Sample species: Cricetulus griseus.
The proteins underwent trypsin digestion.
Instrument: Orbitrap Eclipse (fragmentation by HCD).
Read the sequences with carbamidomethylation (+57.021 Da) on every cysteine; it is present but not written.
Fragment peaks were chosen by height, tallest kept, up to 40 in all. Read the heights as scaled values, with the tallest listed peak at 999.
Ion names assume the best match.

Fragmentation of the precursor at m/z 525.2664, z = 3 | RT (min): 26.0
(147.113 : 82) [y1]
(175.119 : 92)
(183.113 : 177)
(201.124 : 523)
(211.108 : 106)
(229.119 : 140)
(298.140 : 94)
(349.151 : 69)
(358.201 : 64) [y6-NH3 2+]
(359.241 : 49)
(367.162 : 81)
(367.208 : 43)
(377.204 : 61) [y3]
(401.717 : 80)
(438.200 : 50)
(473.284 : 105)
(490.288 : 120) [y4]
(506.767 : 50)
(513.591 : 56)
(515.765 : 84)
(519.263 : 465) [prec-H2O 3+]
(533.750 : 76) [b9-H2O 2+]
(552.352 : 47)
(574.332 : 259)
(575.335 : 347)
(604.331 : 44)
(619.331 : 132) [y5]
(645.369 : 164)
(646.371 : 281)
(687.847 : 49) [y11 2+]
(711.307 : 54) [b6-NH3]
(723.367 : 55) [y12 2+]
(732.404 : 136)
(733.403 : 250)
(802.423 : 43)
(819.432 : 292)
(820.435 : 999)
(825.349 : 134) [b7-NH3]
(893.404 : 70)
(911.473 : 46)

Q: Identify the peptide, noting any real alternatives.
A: QAQREDNLELTEK
Chance of being right: 0.99
Another precursor seems to contribute: EVSSATNALR, 2+, precursor 524.28. Ions: y1 175.119, b2 229.119, y3 359.241, y4 473.284, y5 574.332, y6 645.369, y7 732.404, y8 819.432